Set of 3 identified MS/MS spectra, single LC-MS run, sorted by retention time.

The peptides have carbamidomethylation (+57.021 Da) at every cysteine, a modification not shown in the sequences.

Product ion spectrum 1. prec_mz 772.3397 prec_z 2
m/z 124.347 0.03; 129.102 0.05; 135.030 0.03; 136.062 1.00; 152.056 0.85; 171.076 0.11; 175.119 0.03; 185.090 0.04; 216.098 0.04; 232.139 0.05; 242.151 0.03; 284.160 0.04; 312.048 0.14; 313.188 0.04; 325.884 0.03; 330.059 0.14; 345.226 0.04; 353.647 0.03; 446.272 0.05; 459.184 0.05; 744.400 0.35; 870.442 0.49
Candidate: SSNTSVGS[Phospho]PSNTIGR, highly likely
Residues the ladder does not order: S1-S8, P9-N11
Peaks accounted for: {"175.119": "y1", "232.139": "y2", "345.226": "y3", "446.272": "y4", "459.184": "b5-H2O", "744.400": "y7", "870.442": "y9-H3PO4"}

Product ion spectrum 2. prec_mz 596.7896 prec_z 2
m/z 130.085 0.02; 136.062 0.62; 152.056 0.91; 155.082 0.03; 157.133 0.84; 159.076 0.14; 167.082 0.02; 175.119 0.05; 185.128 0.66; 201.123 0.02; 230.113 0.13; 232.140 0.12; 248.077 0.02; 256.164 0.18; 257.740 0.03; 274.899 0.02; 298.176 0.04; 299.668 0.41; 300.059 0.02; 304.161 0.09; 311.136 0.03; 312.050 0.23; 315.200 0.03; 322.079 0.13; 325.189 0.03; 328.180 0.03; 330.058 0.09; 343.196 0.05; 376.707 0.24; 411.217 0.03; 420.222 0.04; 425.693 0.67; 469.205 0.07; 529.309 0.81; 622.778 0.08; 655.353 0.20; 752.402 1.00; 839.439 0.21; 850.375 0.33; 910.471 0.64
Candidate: AIASPGS[Phospho]PSLGR, almost certain
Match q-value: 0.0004; Residues the ladder does not order: A1-I2, P5-S7, P8-L10
Peaks accounted for: {"155.082": "int PG", "157.133": "a2", "159.076": "int AS", "175.119": "y1", "185.128": "b2", "201.123": "int SL", "232.140": "y2", "256.164": "b3", "298.176": "int PSL", "299.668": "y6-H3PO4++", "315.200": "a4", "322.079": "int PGS[Phospho]", "325.189": "b4-H2O", "328.180": "y7-H3PO4++", "343.196": "b4", "376.707": "y8-H3PO4++", "420.222": "y9-H3PO4++", "425.693": "y8++", "469.205": "y9++", "529.309": "y5", "655.353": "y7-H3PO4", "752.402": "y8-H3PO4", "839.439": "y9-H3PO4", "850.375": "y8", "910.471": "y10-H3PO4"}

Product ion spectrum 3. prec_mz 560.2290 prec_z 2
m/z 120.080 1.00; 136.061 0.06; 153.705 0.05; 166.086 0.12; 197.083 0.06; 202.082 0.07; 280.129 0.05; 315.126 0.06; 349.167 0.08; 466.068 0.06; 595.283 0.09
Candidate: SNIS[Phospho]PNFNF, almost certain
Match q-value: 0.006; Residues the ladder does not order: S1-N2, I3-F7
Peaks accounted for: {"120.080": "Imm-F", "166.086": "y1", "202.082": "b2", "280.129": "y2", "595.283": "b6-H3PO4"}

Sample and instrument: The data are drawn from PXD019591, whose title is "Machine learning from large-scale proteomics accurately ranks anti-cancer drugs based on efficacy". Biological source: Homo sapiens. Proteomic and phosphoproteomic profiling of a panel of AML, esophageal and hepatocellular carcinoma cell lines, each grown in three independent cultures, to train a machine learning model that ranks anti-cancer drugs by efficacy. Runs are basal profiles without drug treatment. Urea lysis, trypsin digestion, Oasis HLB desalting, TiO2 phosphopeptide enrichment; LC-MS/MS on Dionex UltiMate 3000 with Q Exactive Plus, 60 min gradient, data-dependent HCD acquisition. The sample: material: cancer cell line. Enzymatic digestion was performed using trypsin. Spectra were acquired on Q Exactive Plus.